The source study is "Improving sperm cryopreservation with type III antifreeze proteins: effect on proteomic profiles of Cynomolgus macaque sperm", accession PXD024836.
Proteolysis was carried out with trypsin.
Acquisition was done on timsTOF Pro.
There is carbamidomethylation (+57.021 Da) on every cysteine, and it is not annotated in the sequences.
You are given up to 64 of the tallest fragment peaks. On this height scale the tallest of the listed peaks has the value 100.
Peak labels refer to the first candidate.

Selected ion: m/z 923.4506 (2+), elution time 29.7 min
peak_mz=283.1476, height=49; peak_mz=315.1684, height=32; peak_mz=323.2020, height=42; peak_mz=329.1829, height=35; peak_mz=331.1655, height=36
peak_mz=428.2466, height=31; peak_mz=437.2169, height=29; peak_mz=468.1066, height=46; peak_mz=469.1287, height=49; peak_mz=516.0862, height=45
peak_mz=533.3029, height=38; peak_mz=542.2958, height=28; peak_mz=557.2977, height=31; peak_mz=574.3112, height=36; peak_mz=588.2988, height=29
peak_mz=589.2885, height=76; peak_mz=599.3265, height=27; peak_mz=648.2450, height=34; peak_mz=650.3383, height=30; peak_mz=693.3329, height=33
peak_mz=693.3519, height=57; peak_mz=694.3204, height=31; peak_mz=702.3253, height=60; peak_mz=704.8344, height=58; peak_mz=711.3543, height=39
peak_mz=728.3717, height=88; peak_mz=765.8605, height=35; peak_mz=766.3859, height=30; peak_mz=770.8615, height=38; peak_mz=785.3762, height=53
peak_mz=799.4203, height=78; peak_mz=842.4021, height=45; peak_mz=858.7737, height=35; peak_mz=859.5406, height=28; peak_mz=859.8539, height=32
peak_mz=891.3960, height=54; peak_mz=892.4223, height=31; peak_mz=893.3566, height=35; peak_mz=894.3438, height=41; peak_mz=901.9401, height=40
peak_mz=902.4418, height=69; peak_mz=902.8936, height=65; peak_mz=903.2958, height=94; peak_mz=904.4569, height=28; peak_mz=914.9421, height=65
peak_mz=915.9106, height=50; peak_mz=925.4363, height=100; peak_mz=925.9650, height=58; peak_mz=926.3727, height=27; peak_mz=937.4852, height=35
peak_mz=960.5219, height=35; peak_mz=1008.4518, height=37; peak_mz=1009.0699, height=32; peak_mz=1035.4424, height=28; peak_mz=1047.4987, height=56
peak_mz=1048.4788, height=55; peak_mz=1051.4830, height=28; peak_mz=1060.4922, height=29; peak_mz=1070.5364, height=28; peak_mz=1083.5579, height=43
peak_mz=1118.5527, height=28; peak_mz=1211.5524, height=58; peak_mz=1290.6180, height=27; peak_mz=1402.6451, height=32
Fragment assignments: 588.2988 [y5], 891.3960 [y8], 1047.4987 [y10], 1118.5527 [y11], 766.3859 [y14++], 315.1684 [b3], 428.2466 [b4], 557.2977 [b5], 799.4203 [b7], 1070.5364 [b10], 711.3543 [b6-NH3], 914.9421 [precursor-NH3++]
Best candidate: SLNLEK(+43.01)AGVDTSPDTQK
Conf.: fairly high
Mass error: -13.5 ppm
Share of listed intensity explained: 18%
Measured neutral mass: 1844.887 Da